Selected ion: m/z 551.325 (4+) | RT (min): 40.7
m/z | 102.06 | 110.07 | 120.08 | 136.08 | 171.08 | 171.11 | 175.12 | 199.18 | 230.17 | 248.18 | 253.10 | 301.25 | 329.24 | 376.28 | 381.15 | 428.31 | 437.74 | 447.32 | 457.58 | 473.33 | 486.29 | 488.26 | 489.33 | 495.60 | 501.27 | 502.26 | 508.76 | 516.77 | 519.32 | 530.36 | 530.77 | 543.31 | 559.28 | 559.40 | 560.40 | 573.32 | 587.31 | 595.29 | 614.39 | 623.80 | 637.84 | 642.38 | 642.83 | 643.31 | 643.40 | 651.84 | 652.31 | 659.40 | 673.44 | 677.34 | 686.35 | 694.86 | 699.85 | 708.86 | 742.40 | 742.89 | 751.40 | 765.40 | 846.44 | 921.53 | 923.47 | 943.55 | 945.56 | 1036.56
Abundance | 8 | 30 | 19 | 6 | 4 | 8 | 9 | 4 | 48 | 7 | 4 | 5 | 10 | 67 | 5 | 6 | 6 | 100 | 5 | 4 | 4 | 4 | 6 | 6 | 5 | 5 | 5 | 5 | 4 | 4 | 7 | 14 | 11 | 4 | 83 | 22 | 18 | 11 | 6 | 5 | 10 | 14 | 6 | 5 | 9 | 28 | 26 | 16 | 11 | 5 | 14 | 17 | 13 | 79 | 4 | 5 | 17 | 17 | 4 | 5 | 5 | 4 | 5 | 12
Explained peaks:
mz,ion
376.28,y1 +K[TMT6plex]
447.32,y2 +A
560.40,y3 +I
171.11,b2 +LG
921.53,b6
1036.56,b7 +D
587.31,b8^2 +H
651.84,b9^2 +E
708.86,b10^2 +N
765.40,b11^2 +I
943.55,y12-NH3^2
642.83,b9-H2O^2
699.85,b10-H2O^2
253.10,int DH
381.15,int HEN
102.06,imm(E)
110.07,imm(H)
136.08,imm(Y)
230.17,whole tag
Sequences that fit: {"LGETYK[TMT6plex]DHENIIIAK[TMT6plex]": "99%"}
PTMs: a TMT 6/10/11-plex tag on K6 and a TMT 6/10/11-plex tag on K15 | Formula: C94[13C]8H166N22[15N]2O29 | Bond coverage: 10 of 14 | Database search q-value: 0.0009 | Protein: Protein disulfide-isomerase (P4hb, P09103) | Residues: 412-426 | Precursor neutral mass: 2201.271 Da | Order not shown by the fragments: L1-G2, E3-K6

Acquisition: The proteins underwent trypsin digestion. The fragmentation method was HCD, and the measurements were made on Q Exactive.